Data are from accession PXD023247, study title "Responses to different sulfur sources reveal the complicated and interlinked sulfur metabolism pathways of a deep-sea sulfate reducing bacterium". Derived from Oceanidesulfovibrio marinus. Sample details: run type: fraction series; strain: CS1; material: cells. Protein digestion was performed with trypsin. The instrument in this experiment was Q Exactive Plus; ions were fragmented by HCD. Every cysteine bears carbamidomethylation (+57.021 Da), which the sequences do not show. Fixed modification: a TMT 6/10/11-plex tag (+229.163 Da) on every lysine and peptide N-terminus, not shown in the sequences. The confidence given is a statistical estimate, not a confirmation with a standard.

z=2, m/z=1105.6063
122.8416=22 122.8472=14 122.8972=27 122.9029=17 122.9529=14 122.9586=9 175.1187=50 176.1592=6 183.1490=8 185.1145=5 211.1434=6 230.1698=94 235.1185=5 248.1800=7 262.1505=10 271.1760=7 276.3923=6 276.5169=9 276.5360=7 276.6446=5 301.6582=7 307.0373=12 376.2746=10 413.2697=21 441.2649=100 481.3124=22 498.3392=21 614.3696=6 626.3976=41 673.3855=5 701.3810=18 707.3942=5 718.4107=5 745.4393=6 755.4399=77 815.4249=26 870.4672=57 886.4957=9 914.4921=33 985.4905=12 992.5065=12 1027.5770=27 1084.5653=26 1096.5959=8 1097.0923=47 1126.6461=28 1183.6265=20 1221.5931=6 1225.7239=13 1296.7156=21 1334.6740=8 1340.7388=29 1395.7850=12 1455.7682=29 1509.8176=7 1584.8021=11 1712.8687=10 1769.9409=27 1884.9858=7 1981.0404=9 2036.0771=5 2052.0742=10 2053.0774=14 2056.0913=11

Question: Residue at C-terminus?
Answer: Arginine, symbol R.

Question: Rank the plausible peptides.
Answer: PNPYNVLVVDDEQPILR, very strong

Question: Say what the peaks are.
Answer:
| m/z | ion |
|---|---|
| 175.1187 | y1 |
| 183.1490 | internal PI-CO |
| 211.1434 | internal PI |
| 230.1698 | tag ion |
| 271.1760 | y2-NH3 |
| 413.2697 | a2 |
| 441.2649 | b2 |
| 481.3124 | y4-NH3 |
| 498.3392 | y4 |
| 626.3976 | y5 |
| 673.3855 | a4 |
| 701.3810 | b4 |
| 755.4399 | y6 |
| 815.4249 | b5 |
| 870.4672 | y7 |
| 886.4957 | a6 |
| 914.4921 | b6 |
| 985.4905 | y8 |
| 1027.5770 | b7 |
| 1084.5653 | y9 |
| 1096.5959 | precursor-H2O(2+) |
| 1097.0923 | precursor-NH3(2+) |
| 1126.6461 | b8 |
| 1183.6265 | y10 |
| 1225.7239 | b9 |
| 1296.7156 | y11 |
| 1340.7388 | b10 |
| 1395.7850 | y12 |
| 1455.7682 | b11 |
| 1509.8176 | y13 |
| 1584.8021 | b12 |
| 1712.8687 | b13 |
| 1769.9409 | y15 |
| 2036.0771 | b16 |

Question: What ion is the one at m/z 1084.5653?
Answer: Identity of m/z 1084.5653: y9 - the last 9 residues (VDDEQPILR), charge 1+.

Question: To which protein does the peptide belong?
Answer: Sigma-54-dependent Fis family transcriptional regulator (DQK91_21600, A0A6P1Z9N8), residues 2 to 18; number of other genes with the same peptide: 1.

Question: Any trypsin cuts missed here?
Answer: Missed sites: 0.